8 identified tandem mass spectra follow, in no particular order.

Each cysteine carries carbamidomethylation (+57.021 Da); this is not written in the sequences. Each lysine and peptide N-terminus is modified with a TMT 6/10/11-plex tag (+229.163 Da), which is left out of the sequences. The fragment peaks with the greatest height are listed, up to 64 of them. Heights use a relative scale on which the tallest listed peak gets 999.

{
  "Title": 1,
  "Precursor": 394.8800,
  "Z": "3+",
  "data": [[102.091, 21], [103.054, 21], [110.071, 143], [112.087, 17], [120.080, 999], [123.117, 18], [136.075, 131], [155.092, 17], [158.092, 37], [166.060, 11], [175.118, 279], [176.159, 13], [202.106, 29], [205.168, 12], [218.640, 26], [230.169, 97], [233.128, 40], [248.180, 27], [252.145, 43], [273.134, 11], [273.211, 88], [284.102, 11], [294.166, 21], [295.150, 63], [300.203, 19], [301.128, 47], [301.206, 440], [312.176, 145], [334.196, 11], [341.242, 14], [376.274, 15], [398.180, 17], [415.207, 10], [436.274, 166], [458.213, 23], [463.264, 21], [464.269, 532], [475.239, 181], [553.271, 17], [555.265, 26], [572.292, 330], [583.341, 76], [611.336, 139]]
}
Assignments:
imm F: 120.080
b2: 464.269
b1: 301.206
y4: 572.292
y1: 175.118
y3: 475.239
a2: 436.274
y2: 312.176
imm H: 110.071
b3: 611.336
imm Y: 136.075
tag ion: 230.169
a1: 273.211
a3: 583.341
y2-NH3: 295.150
internal-YH: 301.128
y1-NH3: 158.092
y4-NH3: 555.265
y3-NH3: 458.213
y2-H2O: 294.166
internal-PYH: 398.180
imm R-NH3: 112.087
internal-YH-CO: 273.134
Proposed peptide: AYFPYHR - almost certain, 99%

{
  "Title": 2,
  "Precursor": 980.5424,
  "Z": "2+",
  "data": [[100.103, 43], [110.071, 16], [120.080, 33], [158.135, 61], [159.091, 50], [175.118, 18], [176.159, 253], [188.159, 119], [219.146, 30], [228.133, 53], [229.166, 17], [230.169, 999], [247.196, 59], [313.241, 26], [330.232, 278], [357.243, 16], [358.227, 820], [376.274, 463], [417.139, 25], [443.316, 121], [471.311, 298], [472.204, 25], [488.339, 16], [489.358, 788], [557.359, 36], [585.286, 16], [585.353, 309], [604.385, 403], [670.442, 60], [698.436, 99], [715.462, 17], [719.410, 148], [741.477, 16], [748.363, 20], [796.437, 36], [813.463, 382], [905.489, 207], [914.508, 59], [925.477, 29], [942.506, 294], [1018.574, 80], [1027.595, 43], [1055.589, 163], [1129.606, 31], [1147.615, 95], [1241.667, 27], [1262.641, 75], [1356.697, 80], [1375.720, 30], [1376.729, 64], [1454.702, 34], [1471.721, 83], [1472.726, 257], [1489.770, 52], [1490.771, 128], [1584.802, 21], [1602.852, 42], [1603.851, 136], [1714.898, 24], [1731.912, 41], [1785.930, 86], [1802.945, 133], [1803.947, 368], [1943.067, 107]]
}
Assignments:
tag ion: 230.169
b1: 358.227
y2: 489.358
y1: 376.274
y3: 604.385
b5: 813.463
b3: 585.353
b2: 471.311
b6: 942.506
a1: 330.232
y5: 905.489
b7: 1055.589
y4: 719.410
a2: 443.316
b4: 698.436
y7: 1147.615
b10: 1471.721
b9: 1356.697
y6: 1018.574
y8: 1262.641
a4: 670.442
a6: 914.508
internal-IN: 228.133
y10: 1489.770
imm W: 159.091
a7: 1027.595
y11: 1602.852
b5-NH3: 796.437
a3: 557.359
b10-NH3: 1454.702
y7-H2O: 1129.606
y9: 1375.720
b6-NH3: 925.477
b8: 1241.667
internal-NLDE: 472.204
internal-WDD: 417.139
b11: 1584.802
Proposed peptide: QINLDEIWDDLK - almost certain, 99%

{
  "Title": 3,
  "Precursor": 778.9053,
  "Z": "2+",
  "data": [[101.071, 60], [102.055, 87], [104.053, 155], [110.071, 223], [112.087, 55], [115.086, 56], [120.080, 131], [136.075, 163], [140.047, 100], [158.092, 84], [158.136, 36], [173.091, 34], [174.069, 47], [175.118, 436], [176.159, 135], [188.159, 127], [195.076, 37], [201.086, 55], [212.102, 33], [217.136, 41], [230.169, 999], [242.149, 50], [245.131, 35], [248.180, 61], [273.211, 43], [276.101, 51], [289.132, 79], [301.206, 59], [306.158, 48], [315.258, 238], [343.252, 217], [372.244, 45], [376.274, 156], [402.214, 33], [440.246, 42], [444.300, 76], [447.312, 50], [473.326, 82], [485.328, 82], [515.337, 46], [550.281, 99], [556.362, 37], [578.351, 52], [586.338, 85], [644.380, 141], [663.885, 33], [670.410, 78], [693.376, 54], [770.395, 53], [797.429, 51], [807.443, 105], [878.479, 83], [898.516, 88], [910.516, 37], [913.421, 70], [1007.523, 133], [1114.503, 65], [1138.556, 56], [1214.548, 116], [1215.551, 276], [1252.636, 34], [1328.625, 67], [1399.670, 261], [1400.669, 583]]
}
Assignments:
tag ion: 230.169
y1: 175.118
a1: 315.258
b1: 343.252
imm Y: 136.075
imm M: 104.053
b4: 644.380
b7: 1007.523
y10: 1214.548
b5: 807.443
y4: 550.281
imm E: 102.055
y1-NH3: 158.092
b6: 878.479
y2-NH3: 289.132
b2: 444.300
y7: 913.421
b8: 1138.556
imm R-NH3: 112.087
prec-NH3++: 770.395
y2: 306.158
b3: 515.337
y3-NH3: 402.214
Proposed peptide: ITAEYAEMLMR - almost certain, 99%

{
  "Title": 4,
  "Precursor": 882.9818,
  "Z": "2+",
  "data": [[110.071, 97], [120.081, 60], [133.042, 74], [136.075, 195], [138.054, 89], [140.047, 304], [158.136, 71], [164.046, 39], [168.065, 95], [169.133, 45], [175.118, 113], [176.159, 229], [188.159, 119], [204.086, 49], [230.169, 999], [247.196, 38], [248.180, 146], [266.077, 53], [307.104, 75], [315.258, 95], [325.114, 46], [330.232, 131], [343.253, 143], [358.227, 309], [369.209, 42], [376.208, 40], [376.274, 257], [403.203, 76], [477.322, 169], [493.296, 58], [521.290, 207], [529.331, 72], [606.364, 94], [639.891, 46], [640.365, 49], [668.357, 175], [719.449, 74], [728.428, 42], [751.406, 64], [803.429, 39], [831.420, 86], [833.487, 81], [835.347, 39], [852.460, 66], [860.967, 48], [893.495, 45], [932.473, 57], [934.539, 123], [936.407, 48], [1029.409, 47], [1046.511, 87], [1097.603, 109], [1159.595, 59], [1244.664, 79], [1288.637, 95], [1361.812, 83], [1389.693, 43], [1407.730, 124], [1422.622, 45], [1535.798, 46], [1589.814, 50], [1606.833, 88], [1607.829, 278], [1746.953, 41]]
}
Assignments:
tag ion: 230.169
b1: 358.227
y1: 376.274
b2: 521.290
imm Y: 136.075
b3: 668.357
y2: 477.322
a1: 330.232
y9: 1407.730
y6: 934.539
y7: 1097.603
b8: 1288.637
y3: 606.364
b6: 1046.511
b4: 831.420
y5: 833.487
y8: 1244.664
y4: 719.449
imm F: 120.081
b7: 1159.595
a2: 493.296
b5: 932.473
a3: 640.365
b9: 1389.693
a4: 803.429
Proposed peptide: QYFYTNLETK - almost certain, 99%

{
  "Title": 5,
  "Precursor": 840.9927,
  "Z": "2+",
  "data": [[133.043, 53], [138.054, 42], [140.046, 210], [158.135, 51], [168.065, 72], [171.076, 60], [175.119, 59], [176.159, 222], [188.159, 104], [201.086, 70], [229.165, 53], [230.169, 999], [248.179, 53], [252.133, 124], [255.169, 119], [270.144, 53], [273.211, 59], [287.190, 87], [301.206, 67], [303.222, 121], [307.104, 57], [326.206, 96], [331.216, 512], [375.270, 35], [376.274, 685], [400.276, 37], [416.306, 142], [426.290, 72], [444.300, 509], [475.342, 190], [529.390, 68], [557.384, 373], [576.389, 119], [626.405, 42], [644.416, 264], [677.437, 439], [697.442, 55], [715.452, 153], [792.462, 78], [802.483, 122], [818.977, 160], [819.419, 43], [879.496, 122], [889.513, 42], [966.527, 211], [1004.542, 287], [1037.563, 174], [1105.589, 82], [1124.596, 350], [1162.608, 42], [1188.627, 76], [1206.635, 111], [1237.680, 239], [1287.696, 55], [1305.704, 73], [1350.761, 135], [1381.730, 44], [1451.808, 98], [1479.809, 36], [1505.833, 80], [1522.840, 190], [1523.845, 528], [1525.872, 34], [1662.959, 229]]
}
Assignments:
tag ion: 230.169
y1: 376.274
b1: 331.216
b2: 444.300
y4: 677.437
b3: 557.384
y9: 1124.596
b8: 1004.542
b4: 644.416
y10: 1237.680
y7: 966.527
y2: 475.342
y8: 1037.563
b5: 715.452
a2: 416.306
y11: 1350.761
b6: 802.483
y6: 879.496
a1: 303.222
y3: 576.389
b10: 1206.635
b9: 1105.589
y5: 792.462
b10-H2O: 1188.627
b11: 1305.704
b2-H2O: 426.290
a3: 529.390
b5-H2O: 697.442
b11-H2O: 1287.696
b4-H2O: 626.405
b7: 889.513
Proposed peptide: TILSASSDTTVK - almost certain, 99%

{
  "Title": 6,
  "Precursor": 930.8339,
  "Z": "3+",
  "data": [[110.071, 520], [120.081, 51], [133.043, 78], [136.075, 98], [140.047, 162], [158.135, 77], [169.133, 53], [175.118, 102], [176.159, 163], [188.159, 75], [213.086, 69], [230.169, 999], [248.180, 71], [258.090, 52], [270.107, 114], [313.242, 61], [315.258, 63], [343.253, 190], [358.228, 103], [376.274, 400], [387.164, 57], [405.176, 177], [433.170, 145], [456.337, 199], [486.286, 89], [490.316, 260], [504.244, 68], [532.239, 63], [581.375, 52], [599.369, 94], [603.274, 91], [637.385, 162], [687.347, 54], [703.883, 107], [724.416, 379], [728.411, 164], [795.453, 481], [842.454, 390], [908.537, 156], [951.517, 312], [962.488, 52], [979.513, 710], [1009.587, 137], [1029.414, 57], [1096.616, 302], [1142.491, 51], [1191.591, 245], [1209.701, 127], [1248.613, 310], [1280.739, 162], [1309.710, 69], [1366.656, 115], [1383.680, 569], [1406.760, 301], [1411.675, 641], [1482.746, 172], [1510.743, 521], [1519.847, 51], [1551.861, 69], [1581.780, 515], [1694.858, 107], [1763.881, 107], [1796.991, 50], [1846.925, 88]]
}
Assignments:
tag ion: 230.169
b6: 979.513
b10: 1411.675
a10: 1383.680
b11: 1510.743
imm H: 110.071
b12: 1581.780
y5: 795.453
y1: 376.274
b5: 842.454
y4: 724.416
a6: 951.517
b9: 1248.613
y8: 1096.616
y2: 490.316
b8: 1191.591
a11: 1482.746
b4: 728.411
y3: 637.385
y10: 1280.739
y6: 908.537
internal-PDGY: 433.170
y7: 1009.587
y9: 1209.701
internal-PDG: 270.107
b13: 1694.858
b14-H2O: 1763.881
b1: 358.228
imm Y: 136.075
b3: 599.369
internal-PDGYVA: 603.274
b2: 486.286
internal-PD: 213.086
internal-PDGYV: 532.239
b6-NH3: 962.488
imm F: 120.081
Proposed peptide: QQIENHPDGYVAISTIASFNK - almost certain, 99%

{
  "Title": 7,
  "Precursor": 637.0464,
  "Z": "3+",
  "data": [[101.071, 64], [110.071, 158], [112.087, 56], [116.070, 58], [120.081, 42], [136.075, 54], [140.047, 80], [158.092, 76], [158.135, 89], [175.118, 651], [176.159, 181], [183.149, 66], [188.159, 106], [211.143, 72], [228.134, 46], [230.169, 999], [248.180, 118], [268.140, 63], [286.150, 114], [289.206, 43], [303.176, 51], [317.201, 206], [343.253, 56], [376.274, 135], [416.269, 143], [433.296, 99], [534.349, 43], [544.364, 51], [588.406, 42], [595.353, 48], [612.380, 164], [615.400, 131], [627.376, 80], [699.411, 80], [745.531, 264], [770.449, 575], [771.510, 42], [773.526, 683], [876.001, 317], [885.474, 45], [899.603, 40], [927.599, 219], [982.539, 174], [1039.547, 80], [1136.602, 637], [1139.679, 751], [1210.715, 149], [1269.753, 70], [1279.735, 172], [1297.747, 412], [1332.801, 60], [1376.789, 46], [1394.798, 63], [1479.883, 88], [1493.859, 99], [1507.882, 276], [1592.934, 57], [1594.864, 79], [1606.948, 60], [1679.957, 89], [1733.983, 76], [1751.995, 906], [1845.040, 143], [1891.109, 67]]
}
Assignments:
tag ion: 230.169
b7: 1139.679
b3: 773.526
y1: 175.118
y11: 1136.602
y7: 770.449
b9: 1297.747
b11: 1507.882
a3: 745.531
b5: 927.599
b1: 317.201
b9-H2O: 1279.735
y5: 612.380
b8: 1210.715
b2: 416.269
y2-NH3: 286.150
y12: 1493.859
a11: 1479.883
y6: 699.411
y10: 1039.547
y1-NH3: 158.092
internal-PL: 211.143
a9: 1269.753
internal-PL-CO: 183.149
imm Q: 101.071
b10: 1394.798
b12: 1606.948
y13: 1592.934
imm R-NH3: 112.087
y2: 303.176
y5-NH3: 595.353
internal-VQ: 228.134
b10-H2O: 1376.789
y8: 885.474
a1: 289.206
a5: 899.603
Proposed peptide: SVKPGPDASPLVQR - almost certain, 99%

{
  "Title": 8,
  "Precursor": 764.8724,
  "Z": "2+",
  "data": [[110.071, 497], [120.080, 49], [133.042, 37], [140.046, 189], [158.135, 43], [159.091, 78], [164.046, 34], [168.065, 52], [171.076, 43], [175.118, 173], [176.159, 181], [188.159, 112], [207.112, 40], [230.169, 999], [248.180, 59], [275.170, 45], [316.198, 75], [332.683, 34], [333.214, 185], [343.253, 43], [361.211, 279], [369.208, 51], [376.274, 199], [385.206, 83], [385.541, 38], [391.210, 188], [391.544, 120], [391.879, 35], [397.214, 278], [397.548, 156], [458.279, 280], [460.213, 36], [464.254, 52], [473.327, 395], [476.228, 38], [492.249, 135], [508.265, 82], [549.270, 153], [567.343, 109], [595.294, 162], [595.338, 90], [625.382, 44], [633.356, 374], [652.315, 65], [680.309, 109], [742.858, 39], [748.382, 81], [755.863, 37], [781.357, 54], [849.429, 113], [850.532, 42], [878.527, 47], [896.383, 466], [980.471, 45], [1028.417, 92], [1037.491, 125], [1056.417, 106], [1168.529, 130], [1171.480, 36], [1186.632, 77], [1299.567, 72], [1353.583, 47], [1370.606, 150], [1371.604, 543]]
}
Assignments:
tag ion: 230.169
b6: 896.383
y2: 473.327
y3: 633.356
b1: 361.211
y1: 376.274
a1: 333.214
b3: 549.270
b2: 492.249
y8: 1168.529
y7: 1037.491
y5: 849.429
b4: 680.309
b7: 1056.417
a7: 1028.417
y4: 748.382
a4: 652.315
b5: 781.357
a2: 464.254
y6: 980.471
imm C(cam): 133.042
prec-H2O++: 755.863
Proposed peptide: MMGMTDCPK - almost certain, 99%

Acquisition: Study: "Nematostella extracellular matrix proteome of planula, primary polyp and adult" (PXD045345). The origin of the sample is Nematostella vectensis. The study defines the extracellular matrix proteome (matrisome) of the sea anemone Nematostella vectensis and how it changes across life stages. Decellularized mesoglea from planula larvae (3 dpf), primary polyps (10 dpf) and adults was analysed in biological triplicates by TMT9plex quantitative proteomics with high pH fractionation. Proteins were subjected to digestion with trypsin. Instrument of acquisition: Q Exactive.